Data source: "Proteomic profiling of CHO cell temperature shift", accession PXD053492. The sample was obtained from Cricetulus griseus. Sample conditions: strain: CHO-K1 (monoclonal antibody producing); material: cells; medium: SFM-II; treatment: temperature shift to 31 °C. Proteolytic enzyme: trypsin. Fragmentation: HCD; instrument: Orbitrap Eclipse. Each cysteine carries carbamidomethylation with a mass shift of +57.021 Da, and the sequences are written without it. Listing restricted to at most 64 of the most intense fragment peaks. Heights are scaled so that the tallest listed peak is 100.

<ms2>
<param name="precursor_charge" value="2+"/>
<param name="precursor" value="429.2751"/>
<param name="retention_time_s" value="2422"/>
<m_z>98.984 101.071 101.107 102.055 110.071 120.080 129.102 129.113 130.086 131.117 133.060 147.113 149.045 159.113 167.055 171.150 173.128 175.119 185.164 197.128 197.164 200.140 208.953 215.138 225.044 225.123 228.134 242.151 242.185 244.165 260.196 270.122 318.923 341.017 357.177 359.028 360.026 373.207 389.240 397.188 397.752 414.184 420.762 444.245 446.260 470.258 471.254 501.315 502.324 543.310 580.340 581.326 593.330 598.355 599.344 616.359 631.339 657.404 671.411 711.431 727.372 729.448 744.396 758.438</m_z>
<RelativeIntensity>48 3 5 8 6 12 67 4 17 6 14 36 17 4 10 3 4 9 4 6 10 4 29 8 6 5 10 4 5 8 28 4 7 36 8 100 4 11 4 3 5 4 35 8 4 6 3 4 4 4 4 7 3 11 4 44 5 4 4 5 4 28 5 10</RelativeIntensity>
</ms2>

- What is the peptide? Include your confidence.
  KINLELK - 99%

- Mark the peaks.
  101.11: a1+
102.06: Imm-E
129.10: y1-H2O+
130.09: y1-NH3+
147.11: y1+
242.19: b2+
260.20: y2+
389.24: y3+
420.76: parent-NH3++
502.32: y4+
580.34: b5-H2O+
581.33: b5-NH3+
598.36: b5+
599.34: y5-NH3+
616.36: y5+
711.43: b6+
729.45: y6+
Probable co-eluting peptide: LQDLVNR, charge 2, m/z 429.24; its peaks: y1+ 175.12, b2+ 242.15, b3+ 357.18, b4+ 470.26, y4+ 501.32, y6+ 744.40